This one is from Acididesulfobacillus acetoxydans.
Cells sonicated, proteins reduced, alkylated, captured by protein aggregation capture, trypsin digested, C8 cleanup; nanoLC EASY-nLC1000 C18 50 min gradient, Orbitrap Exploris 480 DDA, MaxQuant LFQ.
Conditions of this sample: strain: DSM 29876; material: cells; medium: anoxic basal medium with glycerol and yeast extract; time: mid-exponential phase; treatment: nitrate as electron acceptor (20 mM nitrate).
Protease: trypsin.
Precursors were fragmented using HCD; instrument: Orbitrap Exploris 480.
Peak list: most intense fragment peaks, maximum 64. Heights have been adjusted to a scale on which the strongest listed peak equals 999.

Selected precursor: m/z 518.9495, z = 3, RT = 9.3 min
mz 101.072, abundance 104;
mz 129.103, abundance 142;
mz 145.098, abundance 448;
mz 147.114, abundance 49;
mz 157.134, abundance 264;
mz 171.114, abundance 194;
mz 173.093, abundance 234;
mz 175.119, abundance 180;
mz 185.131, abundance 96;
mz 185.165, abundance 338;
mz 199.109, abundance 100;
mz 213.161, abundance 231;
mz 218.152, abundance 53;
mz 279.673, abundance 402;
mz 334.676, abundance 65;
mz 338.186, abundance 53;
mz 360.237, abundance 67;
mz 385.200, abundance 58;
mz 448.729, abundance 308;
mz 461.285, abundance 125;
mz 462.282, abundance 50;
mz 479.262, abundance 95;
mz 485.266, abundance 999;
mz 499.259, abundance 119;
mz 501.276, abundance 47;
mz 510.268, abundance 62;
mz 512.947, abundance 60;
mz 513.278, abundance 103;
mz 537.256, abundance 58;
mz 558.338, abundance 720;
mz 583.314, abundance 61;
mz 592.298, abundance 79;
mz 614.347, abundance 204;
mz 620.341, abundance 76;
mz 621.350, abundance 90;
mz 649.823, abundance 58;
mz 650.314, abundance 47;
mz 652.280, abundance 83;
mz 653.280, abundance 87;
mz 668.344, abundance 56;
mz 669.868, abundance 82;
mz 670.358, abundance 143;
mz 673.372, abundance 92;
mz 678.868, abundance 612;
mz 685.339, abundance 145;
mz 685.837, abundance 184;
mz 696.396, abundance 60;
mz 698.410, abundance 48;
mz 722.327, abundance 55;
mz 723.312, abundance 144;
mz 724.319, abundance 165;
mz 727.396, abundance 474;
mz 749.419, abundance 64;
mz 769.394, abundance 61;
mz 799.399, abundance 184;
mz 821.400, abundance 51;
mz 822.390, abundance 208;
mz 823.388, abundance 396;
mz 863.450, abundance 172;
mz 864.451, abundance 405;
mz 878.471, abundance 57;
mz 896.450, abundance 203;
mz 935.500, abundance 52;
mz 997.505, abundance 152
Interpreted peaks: [(175.119, "y1"), (360.237, "y3"), (461.285, "y4"), (558.338, "y5"), (279.673, "y5(2+)"), (673.372, "y6"), (614.347, "y11(2+)"), (678.868, "y12(2+)"), (727.396, "y13(2+)"), (485.266, "y13(3+)"), (199.109, "b2"), (769.394, "b7"), (385.200, "b7(2+)"), (997.505, "b9"), (499.259, "b9(2+)"), (669.868, "y12-H2O(2+)"), (670.358, "y12-NH3(2+)"), (171.114, "a2"), (512.947, "precursor-H2O(3+)"), (513.278, "precursor-NH3(3+)"), (668.344, "PEGRVE internal")]
Putative peptide: TPEGRVEIDPTGKR, confident
Elemental formula: C65H111N21O23
Calculated mass: 1553.8162 Da
Mass error: +6.7 ppm
Share of listed intensity explained: 46%
Bonds covered: 9 of 13
Residues whose order the peaks leave open: G4-E7, G12-K13